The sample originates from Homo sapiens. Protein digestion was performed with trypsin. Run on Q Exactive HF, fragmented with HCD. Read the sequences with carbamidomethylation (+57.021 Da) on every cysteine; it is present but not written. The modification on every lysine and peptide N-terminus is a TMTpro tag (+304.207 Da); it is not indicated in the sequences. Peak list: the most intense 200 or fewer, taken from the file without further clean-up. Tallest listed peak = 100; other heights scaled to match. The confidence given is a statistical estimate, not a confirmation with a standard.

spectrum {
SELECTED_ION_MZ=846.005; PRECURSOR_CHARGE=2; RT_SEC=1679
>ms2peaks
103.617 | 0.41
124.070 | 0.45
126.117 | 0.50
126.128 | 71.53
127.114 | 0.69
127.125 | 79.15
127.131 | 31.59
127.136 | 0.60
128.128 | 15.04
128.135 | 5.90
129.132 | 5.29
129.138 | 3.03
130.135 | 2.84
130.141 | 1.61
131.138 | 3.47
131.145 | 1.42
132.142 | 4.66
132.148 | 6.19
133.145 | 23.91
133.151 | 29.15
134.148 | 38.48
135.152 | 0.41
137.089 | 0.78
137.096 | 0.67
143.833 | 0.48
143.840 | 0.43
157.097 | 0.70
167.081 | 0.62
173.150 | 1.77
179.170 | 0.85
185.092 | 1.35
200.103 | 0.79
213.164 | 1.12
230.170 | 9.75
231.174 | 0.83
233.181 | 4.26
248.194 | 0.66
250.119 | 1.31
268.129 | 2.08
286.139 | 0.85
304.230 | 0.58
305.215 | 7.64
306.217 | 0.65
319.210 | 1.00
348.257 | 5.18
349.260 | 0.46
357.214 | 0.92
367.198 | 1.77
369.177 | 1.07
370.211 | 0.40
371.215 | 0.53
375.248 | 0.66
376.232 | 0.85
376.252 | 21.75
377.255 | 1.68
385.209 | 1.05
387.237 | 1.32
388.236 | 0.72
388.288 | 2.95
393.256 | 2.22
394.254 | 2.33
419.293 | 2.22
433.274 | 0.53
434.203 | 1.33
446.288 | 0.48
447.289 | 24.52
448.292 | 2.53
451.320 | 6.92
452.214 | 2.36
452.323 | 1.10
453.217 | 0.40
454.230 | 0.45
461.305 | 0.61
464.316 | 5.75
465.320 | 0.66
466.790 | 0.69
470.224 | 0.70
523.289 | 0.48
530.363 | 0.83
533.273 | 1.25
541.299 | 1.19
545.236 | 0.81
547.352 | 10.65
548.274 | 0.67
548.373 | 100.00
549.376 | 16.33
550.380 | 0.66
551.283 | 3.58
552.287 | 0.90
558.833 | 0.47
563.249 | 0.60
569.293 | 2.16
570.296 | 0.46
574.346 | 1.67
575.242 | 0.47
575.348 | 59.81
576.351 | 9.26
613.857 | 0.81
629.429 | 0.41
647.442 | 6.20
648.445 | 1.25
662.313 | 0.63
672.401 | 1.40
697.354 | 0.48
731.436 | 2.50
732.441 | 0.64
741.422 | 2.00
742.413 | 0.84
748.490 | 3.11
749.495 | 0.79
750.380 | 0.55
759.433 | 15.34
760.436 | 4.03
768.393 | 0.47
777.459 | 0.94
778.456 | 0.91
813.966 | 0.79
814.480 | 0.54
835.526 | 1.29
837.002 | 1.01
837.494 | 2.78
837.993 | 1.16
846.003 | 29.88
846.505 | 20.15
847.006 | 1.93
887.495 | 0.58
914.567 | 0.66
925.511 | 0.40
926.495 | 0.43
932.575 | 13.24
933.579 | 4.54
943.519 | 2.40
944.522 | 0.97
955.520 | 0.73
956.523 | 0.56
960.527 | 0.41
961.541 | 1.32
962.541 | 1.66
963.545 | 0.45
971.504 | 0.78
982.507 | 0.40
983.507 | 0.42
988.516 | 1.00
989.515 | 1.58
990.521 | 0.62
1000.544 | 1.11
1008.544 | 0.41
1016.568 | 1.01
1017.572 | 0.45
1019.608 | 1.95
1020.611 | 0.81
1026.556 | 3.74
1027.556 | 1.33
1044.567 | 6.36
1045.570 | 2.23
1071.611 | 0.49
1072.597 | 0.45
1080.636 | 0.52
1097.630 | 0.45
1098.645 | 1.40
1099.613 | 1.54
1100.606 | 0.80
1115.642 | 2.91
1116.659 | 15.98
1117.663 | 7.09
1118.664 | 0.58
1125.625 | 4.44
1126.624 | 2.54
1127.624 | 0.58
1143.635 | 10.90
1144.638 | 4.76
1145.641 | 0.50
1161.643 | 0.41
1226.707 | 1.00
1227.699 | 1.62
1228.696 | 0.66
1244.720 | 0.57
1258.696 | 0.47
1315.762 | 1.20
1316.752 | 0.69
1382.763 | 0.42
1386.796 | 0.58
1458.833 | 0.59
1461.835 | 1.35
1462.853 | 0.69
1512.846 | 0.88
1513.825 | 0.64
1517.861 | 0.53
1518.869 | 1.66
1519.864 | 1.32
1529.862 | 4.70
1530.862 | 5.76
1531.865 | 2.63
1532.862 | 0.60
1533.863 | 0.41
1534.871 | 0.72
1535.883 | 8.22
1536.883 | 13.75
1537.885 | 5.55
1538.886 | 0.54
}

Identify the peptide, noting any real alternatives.
AAQPSPSTVPK
P(correct): 99%
Close rivals: -

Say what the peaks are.
451.32 -> y1; 548.37 -> y2; 647.44 -> y3; 748.49 -> y4; 835.53 -> y5; 932.58 -> y6; 466.79 -> y6²⁺; 1019.61 -> y7; 1116.66 -> y8; 558.83 -> y8²⁺; 1244.72 -> y9; 1315.76 -> y10; 376.25 -> b1; 447.29 -> b2; 575.35 -> b3; 672.40 -> b4; 759.43 -> b5; 943.52 -> b7; 1044.57 -> b8; 1143.64 -> b9; 530.36 -> y2-H2O; 629.43 -> y3-H2O; 914.57 -> y6-H2O; 1098.65 -> y8-H2O; 1226.71 -> y9-H2O; 1227.70 -> y9-NH3; 613.86 -> y9-H2O²⁺; 741.42 -> b5-H2O; 742.41 -> b5-NH3; 925.51 -> b7-H2O; 926.50 -> b7-NH3; 1026.56 -> b8-H2O; 1125.63 -> b9-H2O; 348.26 -> a1; 419.29 -> a2; 547.35 -> a3; 731.44 -> a5; 1016.57 -> a8; 1115.64 -> a9; 837.00 -> prec-H2O²⁺; 837.49 -> prec-NH3²⁺; 846.00 -> prec²⁺; 157.10 -> internal PS-CO; 167.08 -> internal PS-H2O; 185.09 -> internal PS; 200.10 -> internal AQ; 268.13 -> internal PST-H2O; 286.14 -> internal PST; 369.18 -> internal PSPS; 385.21 -> internal PSTV; 470.22 -> internal PSPST; 569.29 -> internal PSPSTV; 305.22 -> tag ion; 126.12 -> tag reporter; 126.13 -> tag reporter; 127.13 -> tag reporter; 127.13 -> tag reporter; 127.14 -> tag reporter; 128.13 -> tag reporter; 128.14 -> tag reporter; 129.13 -> tag reporter; 129.14 -> tag reporter; 130.14 -> tag reporter; 130.14 -> tag reporter; 131.14 -> tag reporter; 131.15 -> tag reporter; 132.14 -> tag reporter; 132.15 -> tag reporter; 133.15 -> tag reporter; 133.15 -> tag reporter; 134.15 -> tag reporter; 135.15 -> tag reporter; 306.22 -> tag ion isotope; 349.26 -> a1 isotope; 377.26 -> b1 isotope; 448.29 -> b2 isotope; 452.32 -> y1 isotope; 549.38 -> y2 isotope; 550.38 -> y2 2nd isotope; 570.30 -> internal PSPSTV isotope; 576.35 -> b3 isotope; 648.45 -> y3 isotope; 732.44 -> a5 isotope; 749.50 -> y4 isotope; 760.44 -> b5 isotope; 837.99 -> prec-NH3²⁺ isotope; 846.51 -> prec²⁺ isotope; 847.01 -> prec²⁺ 2nd isotope; 933.58 -> y6 isotope; 944.52 -> b7 isotope; 1017.57 -> a8 isotope; 1020.61 -> y7 isotope; 1027.56 -> b8-H2O isotope; 1045.57 -> b8 isotope; 1117.66 -> y8 isotope; 1118.66 -> y8 2nd isotope; 1126.62 -> b9-H2O isotope; 1127.62 -> b9-H2O 2nd isotope; 1144.64 -> b9 isotope; 1145.64 -> b9 2nd isotope; 1228.70 -> y9-NH3 isotope

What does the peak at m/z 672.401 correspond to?
The signal at m/z 672.401 corresponds to b4, namely the first 4 residues (AAQP), charge 1+.

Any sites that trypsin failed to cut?
Missed sites: 0.